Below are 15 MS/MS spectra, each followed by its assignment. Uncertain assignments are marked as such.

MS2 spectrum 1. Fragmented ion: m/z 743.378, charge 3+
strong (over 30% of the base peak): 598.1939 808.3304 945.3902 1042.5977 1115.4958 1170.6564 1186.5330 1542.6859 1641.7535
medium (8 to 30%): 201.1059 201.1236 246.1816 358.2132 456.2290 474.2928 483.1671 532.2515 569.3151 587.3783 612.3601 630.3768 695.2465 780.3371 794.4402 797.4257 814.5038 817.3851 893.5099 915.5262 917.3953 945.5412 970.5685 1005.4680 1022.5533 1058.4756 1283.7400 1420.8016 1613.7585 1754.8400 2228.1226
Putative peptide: (fo)-ADMHDPLHIGAPMAGVIVEVK 0.90
Molecular formula: C98H158N26O29S2
Calculated monoisotopic mass: 2227.1129 Da
Species: Saccharomyces cerevisiae
Interpreted peaks: 246.1816 -> y2, 456.2290 -> internal PMAGV, 474.2928 -> y4, 483.1671 -> b4, 569.3151 -> internal PMAGVI, 587.3783 -> y5, 598.1939 -> b5, 695.2465 -> b6, 780.3371 -> a7, 808.3304 -> b7, 814.5038 -> y8, 917.3953 -> a8, 945.3902 -> b8, 945.5412 -> y9, 1042.5977 -> y10, 1058.4756 -> b9, 1115.4958 -> b10, 1170.6564 -> y12, 1186.5330 -> b11, 1283.7400 -> y13, 1420.8016 -> y14, 1542.6859 -> b15, 1613.7585 -> a16, 1641.7535 -> b16, 1754.8400 -> b17, 2228.1226 -> prec

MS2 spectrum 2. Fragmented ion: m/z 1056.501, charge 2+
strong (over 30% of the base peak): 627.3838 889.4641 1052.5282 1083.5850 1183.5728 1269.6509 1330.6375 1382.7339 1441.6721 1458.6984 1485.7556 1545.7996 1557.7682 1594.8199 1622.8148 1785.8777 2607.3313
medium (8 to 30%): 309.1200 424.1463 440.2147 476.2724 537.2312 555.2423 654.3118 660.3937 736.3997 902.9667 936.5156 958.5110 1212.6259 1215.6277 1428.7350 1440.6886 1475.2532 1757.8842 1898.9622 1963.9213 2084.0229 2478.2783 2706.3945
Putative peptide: DADGT(-h2o)LVQFMYGGDAIDITK 0.15; else D(-h2o)ADGTLVQFMYGGDAIDITK 0.10; else DAD(-h2o)GTLVQFMYGGDAIDITK 0.10
These differ only in where the modification sits.
Interpreted peaks, taking the likeliest candidate: 424.1463 -> b5-H2O, 476.2724 -> y4, 537.2312 -> b6-H2O, 555.2423 -> b6, 654.3118 -> b7, 660.3937 -> y6, 889.4641 -> y9, 1052.5282 -> y10, 1183.5728 -> y11, 1330.6375 -> y12, 1440.6886 -> y13-H2O, 1441.6721 -> y13-NH3, 1458.6984 -> y13, 1557.7682 -> y14

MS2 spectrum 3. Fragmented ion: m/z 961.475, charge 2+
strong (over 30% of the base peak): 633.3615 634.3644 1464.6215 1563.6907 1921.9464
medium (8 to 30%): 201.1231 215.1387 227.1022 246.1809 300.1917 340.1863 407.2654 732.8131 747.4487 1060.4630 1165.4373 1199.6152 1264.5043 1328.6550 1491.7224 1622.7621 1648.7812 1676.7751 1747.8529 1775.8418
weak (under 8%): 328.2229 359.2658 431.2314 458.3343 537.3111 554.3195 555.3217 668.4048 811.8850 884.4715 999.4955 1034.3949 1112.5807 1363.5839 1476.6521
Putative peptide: SLVMYESLDSTTDVIVK, carrying a sodium ion in place of a proton (+21.982 Da) at an undetermined site 0.90
Species: Saccharomyces cerevisiae
Interpreted peaks: 201.1231 -> b2, 246.1809 -> y2, 300.1917 -> b3, 359.2658 -> y3, 431.2314 -> b4, 458.3343 -> y4, 811.8850 -> y14^2, 999.4955 -> y9, 1060.4630 -> b9, 1112.5807 -> y10, 1199.6152 -> y11, 1328.6550 -> y12, 1464.6215 -> b13, 1491.7224 -> y13, 1563.6907 -> b14, 1622.7621 -> y14, 1648.7812 -> a15, 1676.7751 -> b15, 1747.8529 -> a16, 1775.8418 -> b16, 1921.9464 -> prec

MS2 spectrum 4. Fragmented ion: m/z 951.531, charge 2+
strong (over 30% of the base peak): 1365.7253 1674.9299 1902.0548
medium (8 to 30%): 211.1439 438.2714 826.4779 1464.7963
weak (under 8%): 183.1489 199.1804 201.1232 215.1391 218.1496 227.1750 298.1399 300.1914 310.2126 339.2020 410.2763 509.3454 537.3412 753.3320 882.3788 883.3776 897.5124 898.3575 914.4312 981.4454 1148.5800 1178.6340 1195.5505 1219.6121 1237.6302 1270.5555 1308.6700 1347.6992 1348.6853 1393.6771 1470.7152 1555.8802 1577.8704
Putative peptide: AGVPLVPGSLLITSVEEAK + a sodium ion in place of a proton (+21.982 Da) (site open) 0.40
Interpreted peaks: 183.1489 -> internal PL-CO, 199.1804 -> internal LL-CO, 201.1232 -> y2-NH3, 211.1439 -> internal PL, 215.1391 -> internal IT, 218.1496 -> y2, 227.1750 -> internal LL, 310.2126 -> internal VPL, 410.2763 -> a5, 438.2714 -> b5, 509.3454 -> a6, 537.3412 -> b6, 1347.6992 -> y13-H2O, 1348.6853 -> y13-NH3, 1365.7253 -> y13, 1464.7963 -> y14, 1555.8802 -> b16, 1577.8704 -> y15, 1674.9299 -> y16, 1902.0548 -> prec

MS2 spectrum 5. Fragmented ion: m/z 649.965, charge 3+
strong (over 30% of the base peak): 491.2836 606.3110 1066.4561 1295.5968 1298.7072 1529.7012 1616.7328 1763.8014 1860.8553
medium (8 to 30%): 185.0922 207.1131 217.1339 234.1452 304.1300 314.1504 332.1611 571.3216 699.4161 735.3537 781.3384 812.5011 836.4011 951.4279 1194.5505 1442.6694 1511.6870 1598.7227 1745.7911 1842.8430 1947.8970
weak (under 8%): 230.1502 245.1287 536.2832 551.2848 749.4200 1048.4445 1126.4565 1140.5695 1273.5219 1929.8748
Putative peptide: SPFSSFTKDDTEN(deam)GSLSK 0.99
Molecular formula: C83H126N20O34
Calculated monoisotopic mass: 1946.8745 Da
Species: Saccharomyces cerevisiae
Interpreted peaks: 185.0922 -> b2, 217.1339 -> internal PF-CO, 230.1502 -> internal TK, 234.1452 -> y2, 245.1287 -> internal PF, 314.1504 -> b3-H2O, 332.1611 -> b3, 491.2836 -> y5, 606.3110 -> y6, 735.3537 -> y7, 836.4011 -> y8, 951.4279 -> y9, 1048.4445 -> y10-H2O, 1066.4561 -> y10, 1194.5505 -> y11, 1295.5968 -> y12, 1442.6694 -> y13, 1511.6870 -> y14-H2O, 1529.7012 -> y14, 1598.7227 -> y15-H2O, 1616.7328 -> y15, 1745.7911 -> y16-H2O, 1763.8014 -> y16, 1842.8430 -> y17-H2O, 1860.8553 -> y17, 1947.8970 -> prec

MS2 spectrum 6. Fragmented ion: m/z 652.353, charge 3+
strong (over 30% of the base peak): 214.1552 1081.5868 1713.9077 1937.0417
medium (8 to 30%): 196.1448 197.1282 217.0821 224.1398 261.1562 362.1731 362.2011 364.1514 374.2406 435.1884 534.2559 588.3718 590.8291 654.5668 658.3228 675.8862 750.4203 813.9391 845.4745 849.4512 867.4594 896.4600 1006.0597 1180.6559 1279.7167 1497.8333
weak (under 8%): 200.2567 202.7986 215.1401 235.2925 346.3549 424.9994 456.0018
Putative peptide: QISEFAVVTLEQTLINK + a sodium ion in place of a proton (+21.982 Da) (site open) 0.90
Species: Saccharomyces cerevisiae
Interpreted peaks: 197.1282 -> internal TL-H2O, 214.1552 -> a2, 215.1401 -> internal TL, 217.0821 -> internal SE, 224.1398 -> b2-H2O, 261.1562 -> y2, 364.1514 -> internal SEF, 374.2406 -> y3, 435.1884 -> internal SEFA, 588.3718 -> y5, 590.8291 -> y10^2, 658.3228 -> b6-H2O, 675.8862 -> y12^2, 813.9391 -> y14^2, 849.4512 -> y7-H2O, 867.4594 -> y7, 1081.5868 -> y9, 1180.6559 -> y10, 1279.7167 -> y11, 1497.8333 -> y13, 1713.9077 -> y15

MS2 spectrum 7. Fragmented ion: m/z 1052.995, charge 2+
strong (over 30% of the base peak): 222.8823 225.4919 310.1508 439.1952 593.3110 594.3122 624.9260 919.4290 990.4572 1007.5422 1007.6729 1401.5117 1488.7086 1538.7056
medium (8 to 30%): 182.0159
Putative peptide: TAHELSM(ox)QTVAIYSHEDR isolated at M+1 0.60
Interpreted peaks: 310.1508 -> b3, 439.1952 -> b4, 919.4290 -> y7, 990.4572 -> y8, 1488.7086 -> y13-CH4SO

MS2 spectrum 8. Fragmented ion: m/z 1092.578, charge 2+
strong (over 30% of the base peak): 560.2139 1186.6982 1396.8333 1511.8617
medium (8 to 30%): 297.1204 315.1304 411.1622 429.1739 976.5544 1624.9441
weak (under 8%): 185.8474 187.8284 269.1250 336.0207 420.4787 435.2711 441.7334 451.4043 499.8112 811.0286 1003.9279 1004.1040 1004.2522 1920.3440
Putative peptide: (fo)-NTANMIDPLPLSVVQQFIR 0.40
Interpreted peaks: 297.1204 -> b3-H2O, 315.1304 -> b3, 411.1622 -> b4-H2O, 429.1739 -> b4, 435.2711 -> y3, 560.2139 -> b5, 976.5544 -> y8, 1186.6982 -> y10, 1396.8333 -> y12, 1511.8617 -> y13, 1624.9441 -> y14

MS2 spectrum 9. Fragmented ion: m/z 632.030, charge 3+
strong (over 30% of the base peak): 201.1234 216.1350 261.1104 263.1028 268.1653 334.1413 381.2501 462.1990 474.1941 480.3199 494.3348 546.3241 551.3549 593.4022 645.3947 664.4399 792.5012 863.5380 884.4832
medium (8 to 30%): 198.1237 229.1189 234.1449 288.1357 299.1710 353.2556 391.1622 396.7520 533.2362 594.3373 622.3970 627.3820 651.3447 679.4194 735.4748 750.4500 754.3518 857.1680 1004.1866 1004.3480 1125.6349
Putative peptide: unidentified

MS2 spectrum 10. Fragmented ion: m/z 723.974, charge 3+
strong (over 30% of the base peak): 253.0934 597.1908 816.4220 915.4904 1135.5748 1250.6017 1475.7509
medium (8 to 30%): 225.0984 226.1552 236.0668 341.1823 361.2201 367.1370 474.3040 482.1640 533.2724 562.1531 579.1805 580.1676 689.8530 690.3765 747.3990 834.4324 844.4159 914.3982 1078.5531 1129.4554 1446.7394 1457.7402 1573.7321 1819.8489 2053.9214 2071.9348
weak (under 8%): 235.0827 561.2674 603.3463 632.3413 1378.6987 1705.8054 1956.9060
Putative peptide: DHNDDPKDGYVS(ph)GSEISVR 0.99
Molecular formula: C86H133N26O38P
Calculated monoisotopic mass: 2168.9012 Da
Species: Saccharomyces cerevisiae
Interpreted peaks: 225.0984 -> a2, 226.1552 -> internal PK, 235.0827 -> b2-H2O, 253.0934 -> b2, 341.1823 -> internal DPK, 361.2201 -> y3, 367.1370 -> b3, 474.3040 -> y4, 482.1640 -> b4, 561.2674 -> internal PKDGY, 579.1805 -> b5-H2O, 580.1676 -> b5-NH3, 597.1908 -> b5, 603.3463 -> y5, 689.8530 -> y13-H3PO4^2, 690.3765 -> y6, 747.3990 -> y7, 816.4220 -> y8-H3PO4, 914.3982 -> y8, 915.4904 -> y9-H3PO4, 1078.5531 -> y10-H3PO4, 1135.5748 -> y11-H3PO4, 1250.6017 -> y12-H3PO4, 1378.6987 -> y13-H3PO4, 1475.7509 -> y14-H3PO4, 1573.7321 -> y14, 1705.8054 -> y16-H3PO4, 1819.8489 -> y17-H3PO4, 1956.9060 -> y18-H3PO4

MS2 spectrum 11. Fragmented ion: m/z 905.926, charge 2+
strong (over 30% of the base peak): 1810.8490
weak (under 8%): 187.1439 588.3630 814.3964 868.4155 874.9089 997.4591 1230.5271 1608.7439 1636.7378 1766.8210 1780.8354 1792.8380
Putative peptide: SLTYVLDESTAFSAER with a sodium ion in place of a proton (+21.982 Da) (unlocalised) 0.40
Interpreted peaks: 814.3964 -> b7, 868.4155 -> y8, 997.4591 -> y9, 1230.5271 -> y11-NH3, 1608.7439 -> a15, 1636.7378 -> b15, 1810.8490 -> prec

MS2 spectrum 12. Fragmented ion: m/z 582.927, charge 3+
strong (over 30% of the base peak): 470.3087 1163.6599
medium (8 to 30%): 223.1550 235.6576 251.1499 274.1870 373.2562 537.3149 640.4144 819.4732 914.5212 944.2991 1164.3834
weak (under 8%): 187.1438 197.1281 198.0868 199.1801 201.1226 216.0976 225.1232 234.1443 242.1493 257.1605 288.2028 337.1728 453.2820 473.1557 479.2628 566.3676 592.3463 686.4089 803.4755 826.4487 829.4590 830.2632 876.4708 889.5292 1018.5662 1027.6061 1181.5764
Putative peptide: IQAYADDNYGLPVVR and an iron(III) ion in place of three protons (+52.911 Da), position not fixed by the fragments 0.90
Species: Saccharomyces cerevisiae
Interpreted peaks: 197.1281 -> internal PV, 225.1232 -> b2-NH3, 235.6576 -> y4^2, 242.1493 -> b2, 257.1605 -> y2-NH3, 274.1870 -> y2, 373.2562 -> y3, 453.2820 -> y4-NH3, 470.3087 -> y4, 566.3676 -> y5-NH3, 640.4144 -> y6, 803.4755 -> y7, 830.2632 -> b7, 944.2991 -> b8, 1164.3834 -> b10

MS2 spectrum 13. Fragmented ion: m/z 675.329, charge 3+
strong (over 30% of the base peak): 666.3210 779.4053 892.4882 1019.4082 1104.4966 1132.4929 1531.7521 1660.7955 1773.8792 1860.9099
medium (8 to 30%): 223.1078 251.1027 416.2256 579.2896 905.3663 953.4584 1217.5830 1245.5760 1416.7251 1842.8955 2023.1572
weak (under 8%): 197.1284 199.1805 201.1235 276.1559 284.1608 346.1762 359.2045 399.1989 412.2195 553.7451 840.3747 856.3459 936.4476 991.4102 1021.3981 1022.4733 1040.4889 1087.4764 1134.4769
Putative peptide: YSLEDFQNIIISYGPSR and a sodium ion in place of a proton (+21.982 Da), position not fixed by the fragments 0.90
Species: Saccharomyces cerevisiae
Interpreted peaks: 201.1235 -> internal SL, 223.1078 -> a2, 251.1027 -> b2, 346.1762 -> b3-H2O, 359.2045 -> y3, 399.1989 -> y4-NH3, 416.2256 -> y4, 579.2896 -> y5, 666.3210 -> y6, 779.4053 -> y7, 892.4882 -> y8, 905.3663 -> b7, 991.4102 -> a8, 1019.4082 -> b8, 1104.4966 -> a9, 1132.4929 -> b9, 1217.5830 -> a10, 1245.5760 -> b10, 1531.7521 -> y13, 1660.7955 -> y14, 1773.8792 -> y15, 1842.8955 -> y16-H2O, 1860.9099 -> y16

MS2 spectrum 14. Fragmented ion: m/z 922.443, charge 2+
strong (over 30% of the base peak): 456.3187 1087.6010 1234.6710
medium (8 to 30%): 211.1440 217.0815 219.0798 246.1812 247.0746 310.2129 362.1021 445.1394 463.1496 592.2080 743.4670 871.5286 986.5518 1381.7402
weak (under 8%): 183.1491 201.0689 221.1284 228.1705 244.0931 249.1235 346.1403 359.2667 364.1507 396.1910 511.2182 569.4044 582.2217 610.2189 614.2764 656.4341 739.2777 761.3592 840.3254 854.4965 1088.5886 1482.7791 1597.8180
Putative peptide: N(deam)MDTFFTDQSSIPLVK 0.99
Molecular formula: C82H126N18O28S
Calculated monoisotopic mass: 1842.8710 Da
Species: Saccharomyces cerevisiae
Interpreted peaks: 183.1491 -> internal IP-CO, 211.1440 -> internal IP, 217.0815 -> internal DT, 219.0798 -> a2, 221.1284 -> internal TF-CO, 228.1705 -> y2-H2O, 244.0931 -> internal DQ, 246.1812 -> y2, 247.0746 -> b2, 249.1235 -> internal TF, 310.2129 -> internal PLV, 346.1403 -> internal DTF-H2O, 359.2667 -> y3, 362.1021 -> b3, 364.1507 -> internal DTF, 396.1910 -> internal TFF, 445.1394 -> b4-H2O, 456.3187 -> y4, 463.1496 -> b4, 511.2182 -> internal DTFF, 569.4044 -> y5, 582.2217 -> a5, 592.2080 -> b5-H2O, 610.2189 -> b5, 656.4341 -> y6, 739.2777 -> b6-H2O, 743.4670 -> y7, 840.3254 -> b7-H2O, 854.4965 -> y8-NH3, 871.5286 -> y8, 986.5518 -> y9, 1087.6010 -> y10, 1234.6710 -> y11, 1381.7402 -> y12, 1482.7791 -> y13, 1597.8180 -> y14

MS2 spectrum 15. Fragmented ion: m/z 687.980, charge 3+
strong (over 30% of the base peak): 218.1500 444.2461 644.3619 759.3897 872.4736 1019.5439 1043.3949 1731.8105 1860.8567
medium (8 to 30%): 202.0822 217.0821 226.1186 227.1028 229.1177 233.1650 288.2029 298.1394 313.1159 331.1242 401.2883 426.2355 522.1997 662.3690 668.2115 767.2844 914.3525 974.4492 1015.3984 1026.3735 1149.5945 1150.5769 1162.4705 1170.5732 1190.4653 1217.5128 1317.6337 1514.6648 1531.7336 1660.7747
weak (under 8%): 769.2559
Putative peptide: NSEAEDVFEFLDSLPEAK + a sodium ion in place of a proton (+21.982 Da) (site open) 0.90
Species: Saccharomyces cerevisiae
Interpreted peaks: 202.0822 -> b2, 217.0821 -> internal SE, 218.1500 -> y2, 227.1028 -> internal PE, 229.1177 -> internal LD, 298.1394 -> internal PEA, 313.1159 -> b3-H2O, 331.1242 -> b3, 426.2355 -> y4-H2O, 444.2461 -> y4, 644.3619 -> y6, 668.2115 -> b6, 759.3897 -> y7, 767.2844 -> b7, 872.4736 -> y8, 914.3525 -> b8, 974.4492 -> y17^2, 1015.3984 -> a9, 1019.5439 -> y9, 1026.3735 -> b9-NH3, 1043.3949 -> b9, 1162.4705 -> a10, 1190.4653 -> b10, 1531.7336 -> y13, 1660.7747 -> y14, 1731.8105 -> y15, 1860.8567 -> y16

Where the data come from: The sample originates from Saccharomyces cerevisiae. The study asks whether structural motifs in yeast nucleoporins drive co-translational assembly of nuclear pore subcomplexes. Quantitative mass spectrometry of StrepII-tagged Nsp1 pull-downs compared complex composition between Nup57 wild-type and Nup57 mutant strains (alpha-beta domain deletion and CCS1 chimeras with Nup82). The protease used was trypsin. Instrument | Orbitrap Fusion Lumos. Fragment peaks have been charge-reduced to 1+ wherever their charge could be determined.